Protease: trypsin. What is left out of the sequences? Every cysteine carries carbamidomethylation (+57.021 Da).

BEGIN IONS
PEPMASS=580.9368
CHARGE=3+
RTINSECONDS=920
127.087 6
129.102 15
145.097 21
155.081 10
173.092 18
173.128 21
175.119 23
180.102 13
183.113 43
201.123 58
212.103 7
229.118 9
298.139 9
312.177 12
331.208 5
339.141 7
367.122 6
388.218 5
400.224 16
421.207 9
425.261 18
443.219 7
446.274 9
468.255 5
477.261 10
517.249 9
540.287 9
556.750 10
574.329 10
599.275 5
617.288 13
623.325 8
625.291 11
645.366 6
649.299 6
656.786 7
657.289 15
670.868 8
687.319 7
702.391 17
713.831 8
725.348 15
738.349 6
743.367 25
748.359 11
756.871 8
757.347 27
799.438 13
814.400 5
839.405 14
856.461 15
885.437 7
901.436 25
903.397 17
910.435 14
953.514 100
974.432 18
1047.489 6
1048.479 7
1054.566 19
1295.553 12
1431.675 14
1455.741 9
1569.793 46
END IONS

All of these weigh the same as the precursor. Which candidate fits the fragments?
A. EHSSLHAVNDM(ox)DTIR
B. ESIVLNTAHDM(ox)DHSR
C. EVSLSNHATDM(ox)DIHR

Candidate C: EVSLSNHATDM(ox)DIHR.

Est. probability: 99%
Annotated peaks: 201.123: a2, 175.119: y1, 425.261: y3, 974.432: y8, 903.397: y7, 910.435: y8-CH4SO, 312.177: y2, 540.287: y4, 298.139: b3-H2O, 229.118: b2, 623.325: y5-CH4SO, 339.141: int(SNH), 687.319: y5, 656.786: y11++, 1047.489: y9-CH4SO, 738.349: y6-CH4SO